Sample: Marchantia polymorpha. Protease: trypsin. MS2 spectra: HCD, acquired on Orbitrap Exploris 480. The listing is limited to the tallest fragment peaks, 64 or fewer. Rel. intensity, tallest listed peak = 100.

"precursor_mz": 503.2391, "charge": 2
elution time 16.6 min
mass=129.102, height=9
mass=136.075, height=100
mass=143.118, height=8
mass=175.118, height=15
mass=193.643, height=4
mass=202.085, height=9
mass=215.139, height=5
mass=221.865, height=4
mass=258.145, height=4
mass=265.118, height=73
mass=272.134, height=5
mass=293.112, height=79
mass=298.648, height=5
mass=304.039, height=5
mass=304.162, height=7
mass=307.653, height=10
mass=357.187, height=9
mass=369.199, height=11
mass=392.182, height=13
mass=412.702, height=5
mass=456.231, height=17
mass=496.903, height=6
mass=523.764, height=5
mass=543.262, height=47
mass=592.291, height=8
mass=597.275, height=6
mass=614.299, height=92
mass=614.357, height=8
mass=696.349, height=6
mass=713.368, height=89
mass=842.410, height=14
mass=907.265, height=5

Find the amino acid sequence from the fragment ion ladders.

The precursor at m/z 503.2391, charge 2+, has a neutral mass of 1004.464 Da.

y ladder as read from the C-terminus, with water plus a proton (19.018) as the base:
y1 175.118: +156.100 = R
y3 369.199: +194.081 = a gap consistent with G + H
y4 456.231: +87.032 = S
y5 543.262: +87.031 = S
y6 614.299: +71.037 = A
y7 713.368: +99.069 = V
y8 842.410: +129.042 = E
From: last y ion; to: whole peptide (MH+); difference: 163.06 = Y

In the b series, reading runs from the N-terminus and begins at a proton (1.007):
b2 293.112: +292.105 = a gap consistent with E + Y
b3 392.182: +99.070 = V

From these steps alone: YEVASS[gap 194.081]R.

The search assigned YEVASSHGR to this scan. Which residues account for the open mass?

194.081 = HG (calculated 194.080)
Its calculated mass is 1004.468 Da, and the precursor gives 1004.464.

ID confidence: 99%
Ions assigned:
mz,ion
175.118,y1
369.199,y3
456.231,y4
543.262,y5
272.134,y5++
614.299,y6
307.653,y6++
713.368,y7
357.187,y7++
842.410,y8
293.112,b2
392.182,b3
597.275,y6-NH3
298.648,y6-H2O++
412.702,y8-H2O++
265.118,a2
258.145,internal-VAS
136.075,imm. Y